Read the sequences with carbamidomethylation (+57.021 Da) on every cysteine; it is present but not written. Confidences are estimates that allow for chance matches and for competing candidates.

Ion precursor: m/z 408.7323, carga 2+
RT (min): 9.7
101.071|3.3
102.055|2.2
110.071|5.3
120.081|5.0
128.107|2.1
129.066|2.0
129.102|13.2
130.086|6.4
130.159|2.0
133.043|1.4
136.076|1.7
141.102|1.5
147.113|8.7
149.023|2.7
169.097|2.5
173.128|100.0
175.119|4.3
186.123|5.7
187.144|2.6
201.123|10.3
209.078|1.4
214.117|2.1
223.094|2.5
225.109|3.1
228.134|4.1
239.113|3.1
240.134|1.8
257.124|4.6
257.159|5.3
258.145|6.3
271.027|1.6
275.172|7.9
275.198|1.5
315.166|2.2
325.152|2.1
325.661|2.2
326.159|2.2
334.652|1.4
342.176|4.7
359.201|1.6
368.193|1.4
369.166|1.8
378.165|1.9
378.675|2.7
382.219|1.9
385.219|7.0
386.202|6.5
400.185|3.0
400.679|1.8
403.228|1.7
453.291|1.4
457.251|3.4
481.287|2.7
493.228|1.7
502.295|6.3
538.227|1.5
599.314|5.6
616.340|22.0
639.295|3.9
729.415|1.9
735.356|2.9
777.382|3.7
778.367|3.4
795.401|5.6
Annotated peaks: y1 at 147.11, y2 at 275.17, y3 at 403.23, y4 at 502.30, y5 at 616.34, y6 at 729.42, b2 at 201.12, b3 at 315.17, y1-H2O at 129.10, y1-NH3 at 130.09, y2-H2O at 257.16, y2-NH3 at 258.15, y3-H2O at 385.22, y3-NH3 at 386.20, y5-NH3 at 599.31, a2 at 173.13, internal-NV-CO at 186.12, internal-NV at 214.12, internal-LN at 228.13, internal-QQ at 257.12, internal-NVQ at 342.18, imm. Q at 101.07
Match: SLNVQQK (confident)
Cleavages seen: 6 of 6
Taxon: Salmo salar
Order not shown by the fragments: none

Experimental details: The origin of the sample is Salmo salar. The sample: material: blood serum. The digest was prepared with trypsin. Measured on Q Exactive (HCD).